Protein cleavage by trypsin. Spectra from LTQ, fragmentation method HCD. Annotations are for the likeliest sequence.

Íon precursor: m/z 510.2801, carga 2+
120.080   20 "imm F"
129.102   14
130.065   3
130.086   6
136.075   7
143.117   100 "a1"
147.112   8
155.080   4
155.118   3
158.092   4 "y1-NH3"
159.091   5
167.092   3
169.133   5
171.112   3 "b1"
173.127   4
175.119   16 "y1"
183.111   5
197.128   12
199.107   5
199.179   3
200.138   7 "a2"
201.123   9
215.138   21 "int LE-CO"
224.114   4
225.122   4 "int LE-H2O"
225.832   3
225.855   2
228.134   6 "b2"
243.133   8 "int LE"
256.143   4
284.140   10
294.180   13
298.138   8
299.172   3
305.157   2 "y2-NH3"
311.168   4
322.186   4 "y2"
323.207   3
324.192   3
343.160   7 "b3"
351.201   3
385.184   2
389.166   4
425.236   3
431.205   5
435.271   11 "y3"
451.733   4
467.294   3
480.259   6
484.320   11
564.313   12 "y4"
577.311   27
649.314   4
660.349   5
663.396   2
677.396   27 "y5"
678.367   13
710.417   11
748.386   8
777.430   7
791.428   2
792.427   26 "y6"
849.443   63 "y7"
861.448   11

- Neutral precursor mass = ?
  1018.546 Da; that is (m/z − 1.00728) times 2.

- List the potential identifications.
  (cam)-IGDLELFR
Confidence: high
Other contenders: ELVTPWFK - very low
Another sequence also explains some of the peaks.

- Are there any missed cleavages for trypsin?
  Zero missed sites.

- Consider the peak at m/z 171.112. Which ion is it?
  For m/z 171.112, the assignment is b1: the first residue (I), charge 1+.

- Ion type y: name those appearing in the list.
  y1, y2, y3, y4, y5, y6 and y7.

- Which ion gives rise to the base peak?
  Assignment for m/z 143.117: a1, i.e. the first residue (I), charge 1+, minus CO.